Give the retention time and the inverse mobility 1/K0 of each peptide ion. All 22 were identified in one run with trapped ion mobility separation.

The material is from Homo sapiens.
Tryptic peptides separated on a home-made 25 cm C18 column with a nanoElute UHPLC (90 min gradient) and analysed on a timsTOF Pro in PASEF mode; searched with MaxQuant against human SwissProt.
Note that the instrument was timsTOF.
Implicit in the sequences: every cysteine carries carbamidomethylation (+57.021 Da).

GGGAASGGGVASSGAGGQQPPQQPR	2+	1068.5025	10.6	1.184
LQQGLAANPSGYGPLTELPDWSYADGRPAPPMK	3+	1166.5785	71.7	1.110
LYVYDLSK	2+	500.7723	39.7	0.886
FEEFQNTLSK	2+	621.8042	33.0	0.942
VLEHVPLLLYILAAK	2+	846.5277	86.1	1.142
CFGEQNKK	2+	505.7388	6.7	0.845
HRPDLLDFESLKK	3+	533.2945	37.2	0.822
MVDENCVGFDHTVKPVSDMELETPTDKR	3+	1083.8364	42.8	1.114
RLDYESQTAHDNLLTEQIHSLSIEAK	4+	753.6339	53.6	0.991
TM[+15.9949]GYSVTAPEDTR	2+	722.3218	19.9	0.978
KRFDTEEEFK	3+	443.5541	11.6	0.781
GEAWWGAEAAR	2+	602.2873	40.5	0.916
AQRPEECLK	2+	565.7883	7.3	0.902
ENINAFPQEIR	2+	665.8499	39.8	0.971
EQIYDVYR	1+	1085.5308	30.9	1.279
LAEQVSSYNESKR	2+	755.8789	10.6	1.067
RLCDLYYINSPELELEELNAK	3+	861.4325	72.0	0.972
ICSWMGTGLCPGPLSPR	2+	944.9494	63.8	1.144
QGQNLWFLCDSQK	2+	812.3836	59.5	1.059
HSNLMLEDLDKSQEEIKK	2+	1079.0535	32.4	1.252
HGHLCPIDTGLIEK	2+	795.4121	30.4	1.083
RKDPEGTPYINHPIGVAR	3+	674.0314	20.2	0.905